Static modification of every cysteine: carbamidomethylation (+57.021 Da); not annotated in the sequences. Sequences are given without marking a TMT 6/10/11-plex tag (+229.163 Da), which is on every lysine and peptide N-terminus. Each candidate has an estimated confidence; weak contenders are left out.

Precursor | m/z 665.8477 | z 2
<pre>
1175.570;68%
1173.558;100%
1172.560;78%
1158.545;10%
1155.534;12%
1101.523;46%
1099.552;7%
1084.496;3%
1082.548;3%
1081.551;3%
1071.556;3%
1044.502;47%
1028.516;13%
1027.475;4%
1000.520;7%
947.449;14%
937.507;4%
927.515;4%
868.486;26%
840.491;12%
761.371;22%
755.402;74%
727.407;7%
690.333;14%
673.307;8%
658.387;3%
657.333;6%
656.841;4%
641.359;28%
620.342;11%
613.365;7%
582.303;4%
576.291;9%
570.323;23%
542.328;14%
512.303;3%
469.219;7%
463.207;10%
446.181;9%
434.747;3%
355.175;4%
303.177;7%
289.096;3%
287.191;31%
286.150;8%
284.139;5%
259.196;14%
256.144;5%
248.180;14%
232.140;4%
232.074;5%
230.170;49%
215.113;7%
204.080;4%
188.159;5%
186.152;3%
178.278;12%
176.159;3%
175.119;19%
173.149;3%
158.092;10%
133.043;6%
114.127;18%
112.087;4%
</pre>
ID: GPWANICAGR
Reliability: secure
Calculated monoisotopic mass: 1329.6815 Da | Precursor error: -0.5 ppm | Termini: one end was not made by the enzyme | Residues the ladder does not order: none
Identified fragments: 112.087 (imm R-17) | 133.043 (imm C(cam)) | 158.092 (y1-17) | 175.119 (y1) | 204.080 (CA-28 internal) | 215.113 (y2-17) | 230.170 (intact tag) | 232.074 (CA internal) | 232.140 (y2) | 256.144 (PW-28 internal) | 259.196 (a1) | 284.139 (PW internal) | 286.150 (y3-17) | 287.191 (b1) | 289.096 (CAG internal) | 303.177 (y3) | 355.175 (PWA internal) | 446.181 (y4-17) | 463.207 (y4) | 469.219 (PWAN internal) | 542.328 (a3) | 570.323 (b3) | 576.291 (y5) | 582.303 (PWANI internal) | 613.365 (a4) | 641.359 (b4) | 656.841 (prec-18^2) | 657.333 (prec-17^2) | 673.307 (y6-17) | 690.333 (y6) | 727.407 (a5) | 755.402 (b5) | 761.371 (y7) | 840.491 (a6) | 868.486 (b6) | 947.449 (y8) | 1000.520 (a7) | 1027.475 (y9-17) | 1028.516 (b7) | 1044.502 (y9) | 1071.556 (a8) | 1081.551 (b8-18) | 1082.548 (b8-18 13C) | 1099.552 (b8)

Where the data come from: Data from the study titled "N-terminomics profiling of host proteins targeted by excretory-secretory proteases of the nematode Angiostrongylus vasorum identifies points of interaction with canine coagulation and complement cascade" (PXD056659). Organisms in this study: Canis lupus familiaris and Angiostrongylus vasorum. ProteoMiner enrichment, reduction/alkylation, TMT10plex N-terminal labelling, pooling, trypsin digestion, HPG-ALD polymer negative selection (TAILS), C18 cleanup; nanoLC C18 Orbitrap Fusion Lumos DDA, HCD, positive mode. Conditions of this sample: material: plasma (citrate); health: healthy; tmt channels: Angiostrongylus vasorum ESP-treated and PBS control, 5 dogs each; extract: post-polymer N-terminal peptides (TAILS). Proteolytic enzyme: trypsin. Instrument = Orbitrap Fusion Lumos; fragmentation = HCD.